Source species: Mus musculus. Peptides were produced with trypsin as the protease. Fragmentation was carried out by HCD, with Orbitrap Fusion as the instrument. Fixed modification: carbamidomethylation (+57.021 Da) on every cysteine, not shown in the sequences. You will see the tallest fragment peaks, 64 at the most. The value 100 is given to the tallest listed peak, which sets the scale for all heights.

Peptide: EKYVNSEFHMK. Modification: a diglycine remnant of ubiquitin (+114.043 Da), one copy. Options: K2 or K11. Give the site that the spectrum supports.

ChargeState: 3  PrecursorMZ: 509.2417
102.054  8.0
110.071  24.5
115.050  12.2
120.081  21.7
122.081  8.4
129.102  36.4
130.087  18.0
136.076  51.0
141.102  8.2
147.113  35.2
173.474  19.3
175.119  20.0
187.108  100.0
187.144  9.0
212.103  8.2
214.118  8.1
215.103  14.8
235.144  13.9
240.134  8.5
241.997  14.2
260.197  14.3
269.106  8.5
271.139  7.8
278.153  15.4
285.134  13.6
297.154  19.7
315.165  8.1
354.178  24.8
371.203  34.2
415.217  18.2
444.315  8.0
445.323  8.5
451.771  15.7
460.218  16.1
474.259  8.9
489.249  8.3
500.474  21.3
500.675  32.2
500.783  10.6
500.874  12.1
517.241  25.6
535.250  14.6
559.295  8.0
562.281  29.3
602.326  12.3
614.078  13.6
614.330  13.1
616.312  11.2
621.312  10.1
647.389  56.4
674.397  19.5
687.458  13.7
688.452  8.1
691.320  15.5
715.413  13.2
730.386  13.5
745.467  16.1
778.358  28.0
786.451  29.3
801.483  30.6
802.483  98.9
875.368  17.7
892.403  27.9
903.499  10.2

With the modification on K2 there is a fit to y1 at 147.113, y4 at 562.281 and y6 at 778.358; with it on K11 there is not. EK[+114.0429]YVNSEFHMK, with K2 as the site.

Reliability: confident
Fragment assignments: 136.076 is immonium Y; 129.102 is y1-18; 147.113 is y1; 562.281 is y4; 778.358 is y6; 892.403 is y7; 517.241 is b3-18; 354.178 is b2-18; 110.071 is immonium H; 120.081 is immonium F; 415.217 is y3; 130.087 is y1-17; 875.368 is y7-17; 691.320 is y5; 278.153 is y2; 535.250 is b3; 616.312 is b4-18; 102.054 is a1